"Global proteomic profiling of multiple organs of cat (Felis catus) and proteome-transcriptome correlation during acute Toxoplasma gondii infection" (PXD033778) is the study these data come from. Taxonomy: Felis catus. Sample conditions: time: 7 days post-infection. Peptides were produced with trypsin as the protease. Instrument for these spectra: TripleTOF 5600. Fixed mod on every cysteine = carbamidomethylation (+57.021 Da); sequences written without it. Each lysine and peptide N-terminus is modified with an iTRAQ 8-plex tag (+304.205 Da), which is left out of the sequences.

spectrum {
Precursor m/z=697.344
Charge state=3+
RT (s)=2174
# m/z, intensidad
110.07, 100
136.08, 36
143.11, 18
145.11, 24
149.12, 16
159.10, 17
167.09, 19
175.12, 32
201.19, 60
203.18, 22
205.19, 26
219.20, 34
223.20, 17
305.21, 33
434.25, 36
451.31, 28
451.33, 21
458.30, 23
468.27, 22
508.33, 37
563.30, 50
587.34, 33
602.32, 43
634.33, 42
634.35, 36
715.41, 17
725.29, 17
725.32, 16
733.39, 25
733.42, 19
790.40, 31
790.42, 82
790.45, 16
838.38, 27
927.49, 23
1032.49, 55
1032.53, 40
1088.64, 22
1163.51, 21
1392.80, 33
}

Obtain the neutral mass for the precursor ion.
In daltons, 2089.010, from (m/z − 1.00728) × 3.

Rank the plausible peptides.
EEAVGHMGWSDELGLR, high, 99%

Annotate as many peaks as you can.
110.07,Imm-H
175.12,y1
305.21,cleaved tag
434.25,b1
458.30,y4
563.30,b2
587.34,y5
634.33,b3
733.39,b4
790.42,b5
927.49,b6
1032.53,y9